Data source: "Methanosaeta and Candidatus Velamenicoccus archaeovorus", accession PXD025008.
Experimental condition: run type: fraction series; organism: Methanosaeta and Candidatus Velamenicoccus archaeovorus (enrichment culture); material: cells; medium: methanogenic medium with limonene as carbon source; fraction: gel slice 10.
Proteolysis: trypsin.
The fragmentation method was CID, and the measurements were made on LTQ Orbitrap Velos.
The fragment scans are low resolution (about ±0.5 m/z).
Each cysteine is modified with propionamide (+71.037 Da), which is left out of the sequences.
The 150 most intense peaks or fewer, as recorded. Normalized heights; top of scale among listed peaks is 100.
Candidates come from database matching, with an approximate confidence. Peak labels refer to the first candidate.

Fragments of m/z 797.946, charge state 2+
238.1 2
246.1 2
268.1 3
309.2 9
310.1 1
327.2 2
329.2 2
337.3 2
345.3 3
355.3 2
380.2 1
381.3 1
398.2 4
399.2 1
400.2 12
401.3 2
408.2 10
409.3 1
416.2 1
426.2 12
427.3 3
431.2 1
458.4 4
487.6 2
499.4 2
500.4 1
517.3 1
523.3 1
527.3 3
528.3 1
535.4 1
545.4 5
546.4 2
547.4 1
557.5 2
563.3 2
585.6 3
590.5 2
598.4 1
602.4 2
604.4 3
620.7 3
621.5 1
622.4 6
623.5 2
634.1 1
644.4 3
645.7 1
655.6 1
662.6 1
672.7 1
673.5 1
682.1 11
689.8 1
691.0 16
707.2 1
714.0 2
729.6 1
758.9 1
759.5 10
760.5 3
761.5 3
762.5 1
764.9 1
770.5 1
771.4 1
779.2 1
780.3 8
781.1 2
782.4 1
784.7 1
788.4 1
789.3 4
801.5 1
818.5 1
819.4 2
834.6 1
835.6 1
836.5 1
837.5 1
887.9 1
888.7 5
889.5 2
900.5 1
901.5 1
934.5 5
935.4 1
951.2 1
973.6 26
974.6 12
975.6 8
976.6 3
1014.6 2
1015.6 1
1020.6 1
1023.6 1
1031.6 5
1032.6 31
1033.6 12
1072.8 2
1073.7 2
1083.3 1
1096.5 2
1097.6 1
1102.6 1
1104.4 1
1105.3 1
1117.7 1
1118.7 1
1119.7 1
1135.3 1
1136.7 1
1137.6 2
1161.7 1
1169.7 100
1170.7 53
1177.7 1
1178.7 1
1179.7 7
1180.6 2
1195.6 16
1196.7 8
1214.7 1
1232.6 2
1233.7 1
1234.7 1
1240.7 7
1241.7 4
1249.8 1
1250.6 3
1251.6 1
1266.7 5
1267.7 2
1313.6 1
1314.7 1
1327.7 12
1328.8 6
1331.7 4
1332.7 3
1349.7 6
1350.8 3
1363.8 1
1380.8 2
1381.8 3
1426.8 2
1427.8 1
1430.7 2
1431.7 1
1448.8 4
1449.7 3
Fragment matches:
mz,ion
400.2,y4
761.5,y7 +YVV
973.6,y9 +PD
1169.7,y11 +PV
1240.7,y12 +A
1327.7,y13 +S
714.0,y14^2 +V
268.1,b3 +PAV
426.2,b5 +SA
622.4,b7 +PV
1096.5,b11
1195.6,b12 +V
1349.7,b14 +PG
1448.8,b15 +V
337.3,b4-18
408.2,b5-18
604.4,b7-18
1331.7,b14-18
398.2,a5
401.3,y4 M+1
409.3,b5-18 M+1
427.3,b5 M+1
623.5,b7 M+1
762.5,y7 M+1
974.6,y9 M+1
1097.6,b11 M+1
1170.7,y11 M+1
1196.7,b12 M+1
1241.7,y12 M+1
1328.8,y13 M+1
1332.7,b14-18 M+1
1350.8,b14 M+1
1449.7,b15 M+1
Rank 1: PAVSAPVPDYVVPGVK 99%
Molecular formula: C75H119N17O21
Theoretical neutral mass: 1593.8766 Da
Observed mass: 1593.877 Da